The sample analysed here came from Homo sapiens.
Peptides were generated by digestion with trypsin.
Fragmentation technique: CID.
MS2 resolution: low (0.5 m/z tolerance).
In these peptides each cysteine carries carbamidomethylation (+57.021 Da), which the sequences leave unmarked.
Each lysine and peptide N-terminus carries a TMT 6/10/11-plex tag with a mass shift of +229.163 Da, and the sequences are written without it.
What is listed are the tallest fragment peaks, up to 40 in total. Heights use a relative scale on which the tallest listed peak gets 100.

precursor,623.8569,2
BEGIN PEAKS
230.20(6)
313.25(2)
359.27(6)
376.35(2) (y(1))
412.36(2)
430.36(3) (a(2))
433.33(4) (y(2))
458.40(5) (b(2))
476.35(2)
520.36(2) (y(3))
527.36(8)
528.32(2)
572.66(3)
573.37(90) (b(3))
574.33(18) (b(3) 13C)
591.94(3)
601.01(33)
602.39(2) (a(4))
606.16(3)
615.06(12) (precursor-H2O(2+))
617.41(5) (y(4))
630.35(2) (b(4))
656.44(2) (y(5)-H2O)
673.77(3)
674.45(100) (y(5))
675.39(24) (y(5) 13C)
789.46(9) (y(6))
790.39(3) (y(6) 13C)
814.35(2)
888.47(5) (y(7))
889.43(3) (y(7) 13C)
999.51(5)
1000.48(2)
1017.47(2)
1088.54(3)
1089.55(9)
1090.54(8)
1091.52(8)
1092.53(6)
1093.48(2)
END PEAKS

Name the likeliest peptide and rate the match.
T(+27.99)VDGPSGK
Certainty: highly likely
Also possible: none in contention

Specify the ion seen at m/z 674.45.
The ion y(5) accounts for m/z 674.45: the last 5 residues (GPSGK), charge 1+.

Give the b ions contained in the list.
b2, b3 and b4.

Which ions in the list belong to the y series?
y1, y2, y3, y4, y5, y6 and y7.

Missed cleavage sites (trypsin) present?
There are none.